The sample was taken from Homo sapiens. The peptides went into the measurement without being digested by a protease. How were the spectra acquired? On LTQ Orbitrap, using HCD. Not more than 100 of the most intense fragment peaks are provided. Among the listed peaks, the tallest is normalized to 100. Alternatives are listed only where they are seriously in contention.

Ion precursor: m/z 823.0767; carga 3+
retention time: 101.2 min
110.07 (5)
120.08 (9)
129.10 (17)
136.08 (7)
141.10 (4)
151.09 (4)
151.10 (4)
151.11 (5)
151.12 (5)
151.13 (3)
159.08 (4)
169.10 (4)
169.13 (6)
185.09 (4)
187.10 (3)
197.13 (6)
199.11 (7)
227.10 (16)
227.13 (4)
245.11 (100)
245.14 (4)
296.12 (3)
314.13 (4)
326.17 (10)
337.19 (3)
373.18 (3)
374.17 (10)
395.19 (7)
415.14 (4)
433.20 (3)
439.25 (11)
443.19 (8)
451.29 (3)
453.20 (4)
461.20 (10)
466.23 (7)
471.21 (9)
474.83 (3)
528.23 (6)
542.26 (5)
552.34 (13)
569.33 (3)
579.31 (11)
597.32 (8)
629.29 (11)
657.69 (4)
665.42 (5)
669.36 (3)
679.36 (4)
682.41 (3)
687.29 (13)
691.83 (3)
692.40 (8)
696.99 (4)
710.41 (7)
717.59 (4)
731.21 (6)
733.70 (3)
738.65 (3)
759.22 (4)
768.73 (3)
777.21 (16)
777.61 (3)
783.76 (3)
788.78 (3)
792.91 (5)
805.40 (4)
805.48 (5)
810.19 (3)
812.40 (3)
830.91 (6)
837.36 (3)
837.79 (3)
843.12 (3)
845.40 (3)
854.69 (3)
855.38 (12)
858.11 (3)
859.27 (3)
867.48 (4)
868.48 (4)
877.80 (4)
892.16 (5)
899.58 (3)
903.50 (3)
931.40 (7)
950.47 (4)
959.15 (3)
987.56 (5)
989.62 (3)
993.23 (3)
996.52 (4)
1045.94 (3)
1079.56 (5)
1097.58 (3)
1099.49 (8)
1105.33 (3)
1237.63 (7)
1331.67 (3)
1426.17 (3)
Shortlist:
1. SAPVELILSDETLPAPEFSPEPE: fairly confident, 90%
Molecular formula: C111H171N23O40
Calculated monoisotopic mass: 2466.2054 Da
Explained intensity: 51%
Source protein: Alpha-1B-glycoprotein (A1BG, P04217)
Location: 294-316
Protein's organism: Homo sapiens
Order not fixed by the main ion series: S1-A2, P3-L6, L8-L13, P14-A15, P16-S19, P20-E21, P22-E23
Peaks accounted for: y2 (245.11), y4 (471.21), y8 (931.40), y10 (1099.49), b2 (159.08), b6 (597.32), b7 (710.41), y2-H2O (227.10), y4-H2O (453.20), y6-H2O (687.29), b4-H2O (337.19), b5-H2O (466.23), b6-H2O (579.31), b7-H2O (692.40), b8-H2O (805.48), b12-H2O (1237.63), a6 (569.33), a7 (682.41), internal-SPE-H2O (296.12), internal-SPE (314.13), internal-PVE (326.17), internal-PEF (374.17), internal-PAPE (395.19), internal-PVEL (439.25), internal-PEFS (461.20), internal-PAPEF (542.26), internal-PVELI (552.34), internal-PAPEFS (629.29), internal-PVELIL (665.42), immonium F (120.08)